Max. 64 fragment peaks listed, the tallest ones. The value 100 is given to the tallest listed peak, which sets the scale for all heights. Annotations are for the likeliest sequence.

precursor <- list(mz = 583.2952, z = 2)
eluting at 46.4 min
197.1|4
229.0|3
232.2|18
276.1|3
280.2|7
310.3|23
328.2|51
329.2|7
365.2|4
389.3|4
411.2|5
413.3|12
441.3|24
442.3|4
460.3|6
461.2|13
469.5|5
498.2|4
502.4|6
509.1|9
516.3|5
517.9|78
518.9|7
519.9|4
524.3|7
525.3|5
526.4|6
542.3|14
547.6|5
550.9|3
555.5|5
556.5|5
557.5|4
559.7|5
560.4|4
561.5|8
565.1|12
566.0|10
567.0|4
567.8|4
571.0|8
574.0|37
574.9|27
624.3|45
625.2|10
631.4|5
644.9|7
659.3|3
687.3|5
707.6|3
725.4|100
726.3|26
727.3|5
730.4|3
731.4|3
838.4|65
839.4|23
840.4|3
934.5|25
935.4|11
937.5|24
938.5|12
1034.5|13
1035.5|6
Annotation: {"y2+": 232.2, "y4+": 461.2, "y5+": 624.3, "y6+": 725.4, "y7+": 838.4, "y8+": 937.5, "y9+": 1034.5, "y9++": 517.9, "b2+": 229.0, "b3+": 328.2, "b4+": 441.3, "b5+": 542.3, "b8+": 934.5, "b3-H2O+": 310.3, "b5-H2O+": 524.3, "b6-H2O+": 687.3, "a4+": 413.3, "prec-H2O++": 574.0, "b4+ M+1": 442.3, "y5+ M+1": 625.2, "y6+ M+1": 726.3, "y7+ M+1": 839.4, "b8+ M+1": 935.4, "y8+ M+1": 938.5, "y9+ M+1": 1035.5}
First choice: MPVLTYNDGR
Confidence: high, 99%
Mods: none | Formula: C50H80N14O16S | Monoisotopic mass: 1164.5597 Da | Precursor mass error: +13.8 ppm | Bond coverage: 7 of 9 | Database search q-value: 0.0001 | Neutral mass: 1164.576 Da | Residues the ladder does not order: N7-D8, G9-R10

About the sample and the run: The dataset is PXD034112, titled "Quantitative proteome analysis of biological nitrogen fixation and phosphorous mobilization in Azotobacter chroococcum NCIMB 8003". Sample conditions: organism: Azotobacter chroococcum; strain: NCIMB 8003; material: cells. Proteins were cut into peptides with trypsin. Fragment spectra were generated by CID and measured on Orbitrap Fusion. The fragment scans are low resolution (about ±0.5 m/z).